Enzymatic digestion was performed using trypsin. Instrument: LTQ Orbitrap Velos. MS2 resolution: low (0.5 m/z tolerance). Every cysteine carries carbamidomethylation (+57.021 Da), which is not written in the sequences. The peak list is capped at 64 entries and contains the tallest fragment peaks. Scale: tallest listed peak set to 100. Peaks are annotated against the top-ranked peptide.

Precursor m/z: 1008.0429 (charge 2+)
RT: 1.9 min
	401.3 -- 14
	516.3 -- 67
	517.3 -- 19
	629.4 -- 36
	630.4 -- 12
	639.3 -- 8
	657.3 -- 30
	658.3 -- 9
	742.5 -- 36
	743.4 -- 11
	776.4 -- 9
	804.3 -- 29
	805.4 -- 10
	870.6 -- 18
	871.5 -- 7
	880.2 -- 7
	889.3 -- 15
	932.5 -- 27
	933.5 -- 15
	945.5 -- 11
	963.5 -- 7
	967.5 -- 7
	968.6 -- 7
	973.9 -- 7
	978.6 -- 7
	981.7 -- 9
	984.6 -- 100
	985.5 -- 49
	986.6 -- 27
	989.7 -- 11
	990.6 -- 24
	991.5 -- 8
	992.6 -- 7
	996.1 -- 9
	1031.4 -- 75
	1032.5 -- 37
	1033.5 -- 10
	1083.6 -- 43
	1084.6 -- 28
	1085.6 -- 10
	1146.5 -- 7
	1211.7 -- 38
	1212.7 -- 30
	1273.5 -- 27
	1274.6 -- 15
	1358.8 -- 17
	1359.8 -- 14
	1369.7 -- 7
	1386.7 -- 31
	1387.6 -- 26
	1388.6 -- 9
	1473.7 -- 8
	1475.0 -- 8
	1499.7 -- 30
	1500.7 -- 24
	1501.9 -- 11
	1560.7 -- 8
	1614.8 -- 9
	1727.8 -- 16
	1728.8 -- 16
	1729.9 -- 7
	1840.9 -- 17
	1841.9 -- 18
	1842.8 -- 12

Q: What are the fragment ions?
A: 401.3 is y3; 516.3 is y4; 629.4 is y5; 742.5 is y6; 870.6 is y7; 984.6 is y8; 1083.6 is y9; 1211.7 is y10; 1358.8 is y11; 1473.7 is y12; 1560.7 is y13; 945.5 is y16^2+; 657.3 is b6; 804.3 is b7; 932.5 is b8; 1031.4 is b9; 1273.5 is b11; 1386.7 is b12; 1499.7 is b13; 1614.8 is b14; 1727.8 is b15; 1840.9 is b16; 967.5 is y8-NH3; 639.3 is b6-H2O; 1369.7 is b12-NH3; 776.4 is a7; 517.3 is y4 iso1; 630.4 is y5 iso1; 658.3 is b6 iso1; 743.4 is y6 iso1; 805.4 is b7 iso1; 871.5 is y7 iso1; 933.5 is b8 iso1; 985.5 is y8 iso1; 1032.5 is b9 iso1; 1084.6 is y9 iso1; 1212.7 is y10 iso1; 1274.6 is b11 iso1; 1359.8 is y11 iso1; 1387.6 is b12 iso1; 1500.7 is b13 iso1; 1728.8 is b15 iso1; 1841.9 is b16 iso1

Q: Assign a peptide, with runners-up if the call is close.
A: (+26.02)-VLSESDFQVNQLLDILR, probability 0.90

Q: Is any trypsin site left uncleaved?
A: Count: 0.

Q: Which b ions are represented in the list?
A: b6, b7, b8, b9, b11, b12, b13, b14, b15 and b16.

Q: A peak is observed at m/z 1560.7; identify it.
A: The ion at m/z 1560.7 is y13, corresponding to the last 13 residues (SDFQVNQLLDILR), charge 1+.